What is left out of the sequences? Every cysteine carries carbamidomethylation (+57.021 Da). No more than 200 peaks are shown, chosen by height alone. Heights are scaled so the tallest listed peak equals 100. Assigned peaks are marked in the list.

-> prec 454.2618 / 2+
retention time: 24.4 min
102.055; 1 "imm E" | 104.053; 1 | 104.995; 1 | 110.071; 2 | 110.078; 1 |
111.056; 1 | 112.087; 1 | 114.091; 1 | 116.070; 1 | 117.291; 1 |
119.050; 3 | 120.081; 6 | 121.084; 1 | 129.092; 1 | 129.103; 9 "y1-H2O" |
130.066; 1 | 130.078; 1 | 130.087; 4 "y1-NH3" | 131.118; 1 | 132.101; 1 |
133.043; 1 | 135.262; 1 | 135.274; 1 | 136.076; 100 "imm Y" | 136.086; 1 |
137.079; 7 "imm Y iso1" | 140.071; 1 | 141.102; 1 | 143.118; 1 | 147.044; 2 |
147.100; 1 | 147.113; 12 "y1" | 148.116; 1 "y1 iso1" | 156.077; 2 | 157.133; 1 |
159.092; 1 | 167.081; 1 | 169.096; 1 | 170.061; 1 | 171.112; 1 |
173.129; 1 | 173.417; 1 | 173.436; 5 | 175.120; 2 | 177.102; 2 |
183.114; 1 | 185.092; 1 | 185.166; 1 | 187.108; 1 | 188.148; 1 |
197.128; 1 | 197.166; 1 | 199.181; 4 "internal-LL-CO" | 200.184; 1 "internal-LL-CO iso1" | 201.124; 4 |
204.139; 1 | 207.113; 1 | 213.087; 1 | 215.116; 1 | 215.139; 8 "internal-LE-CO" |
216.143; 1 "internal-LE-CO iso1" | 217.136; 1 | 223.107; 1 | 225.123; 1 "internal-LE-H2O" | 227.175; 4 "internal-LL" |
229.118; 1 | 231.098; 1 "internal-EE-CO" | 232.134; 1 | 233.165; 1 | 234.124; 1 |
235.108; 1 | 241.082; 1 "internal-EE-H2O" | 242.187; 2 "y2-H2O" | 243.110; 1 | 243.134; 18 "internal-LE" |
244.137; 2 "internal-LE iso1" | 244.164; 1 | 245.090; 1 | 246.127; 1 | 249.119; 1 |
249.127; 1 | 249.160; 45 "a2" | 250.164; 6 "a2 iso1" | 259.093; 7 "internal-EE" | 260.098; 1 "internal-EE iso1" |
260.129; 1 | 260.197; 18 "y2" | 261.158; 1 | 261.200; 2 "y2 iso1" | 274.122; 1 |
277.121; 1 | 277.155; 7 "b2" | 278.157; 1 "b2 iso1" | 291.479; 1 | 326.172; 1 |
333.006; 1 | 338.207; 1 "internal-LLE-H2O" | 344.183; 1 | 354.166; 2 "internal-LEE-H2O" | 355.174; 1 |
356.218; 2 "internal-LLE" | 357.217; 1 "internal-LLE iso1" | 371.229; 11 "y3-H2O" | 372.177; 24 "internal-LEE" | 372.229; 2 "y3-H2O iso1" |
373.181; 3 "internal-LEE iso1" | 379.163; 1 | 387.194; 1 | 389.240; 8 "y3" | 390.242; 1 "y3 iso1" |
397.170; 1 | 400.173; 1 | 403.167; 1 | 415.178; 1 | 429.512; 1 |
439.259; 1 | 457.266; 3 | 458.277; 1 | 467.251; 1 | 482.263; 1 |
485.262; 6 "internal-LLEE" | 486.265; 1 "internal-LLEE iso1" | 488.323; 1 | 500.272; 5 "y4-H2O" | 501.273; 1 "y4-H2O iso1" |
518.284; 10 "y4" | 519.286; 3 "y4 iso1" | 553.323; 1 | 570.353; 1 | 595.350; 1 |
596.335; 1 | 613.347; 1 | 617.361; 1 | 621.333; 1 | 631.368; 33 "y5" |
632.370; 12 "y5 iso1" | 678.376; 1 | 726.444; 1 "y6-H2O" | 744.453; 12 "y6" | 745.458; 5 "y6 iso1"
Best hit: YLLEELK
Conf.: probable, 95%
Could also be: none found
Modifications: none | Molecular formula: C43H70N8O13 | Calculated monoisotopic mass: 906.5062 Da | Error: +3.1 ppm | Explained intensity: 86% | Bonds covered: 6 of 6 | Measured neutral mass: 906.509 Da | Stretches of unproven order: none

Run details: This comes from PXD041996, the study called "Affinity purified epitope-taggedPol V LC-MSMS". Organism(s): Arabidopsis thaliana. Sample conditions: strain: T87 cell line; material: cultured cells; genotype: stably expressing 3xFLAG-10xHis-NRPE1 and GFP; extract: anti-FLAG affinity purified Pol V complex; medium: JPL3 medium. enzyme=trypsin. Fragment spectra were generated by HCD and measured on Q Exactive.